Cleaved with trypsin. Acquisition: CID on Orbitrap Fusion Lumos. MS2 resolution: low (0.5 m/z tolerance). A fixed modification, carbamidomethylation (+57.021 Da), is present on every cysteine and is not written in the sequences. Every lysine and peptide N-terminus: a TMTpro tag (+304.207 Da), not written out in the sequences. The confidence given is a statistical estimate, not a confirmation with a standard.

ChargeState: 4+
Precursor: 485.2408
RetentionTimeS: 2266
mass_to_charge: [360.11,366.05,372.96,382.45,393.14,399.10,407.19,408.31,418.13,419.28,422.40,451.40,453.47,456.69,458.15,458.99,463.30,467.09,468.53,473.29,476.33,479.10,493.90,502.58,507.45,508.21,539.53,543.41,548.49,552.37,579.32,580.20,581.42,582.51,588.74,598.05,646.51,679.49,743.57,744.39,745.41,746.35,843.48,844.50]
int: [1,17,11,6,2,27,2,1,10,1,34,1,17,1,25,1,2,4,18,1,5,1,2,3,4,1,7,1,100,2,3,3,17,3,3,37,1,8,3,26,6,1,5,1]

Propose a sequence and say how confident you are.
LYYVCTAPHCGHR
P(correct): 0.99

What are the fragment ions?
366.05 y9(3+); 382.45 y6(2+); 399.10 y10(3+); 418.13 b1 or y7(2+); 422.40 b4(2+); 453.47 y11(3+); 468.53 y8(2+); 548.49 y9(2+); 579.32 b7-18(2+); 581.42 b2; 582.51 b2 isotope; 598.05 y10(2+); 679.49 y11(2+); 744.39 b3; 745.41 b3 isotope; 843.48 b4; 844.50 b4 isotope

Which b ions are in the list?
b2, b3 and b4.

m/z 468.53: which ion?
The signal at m/z 468.53 is annotated y8(2+): the last 8 residues (TAPHCGHR), charge 2+.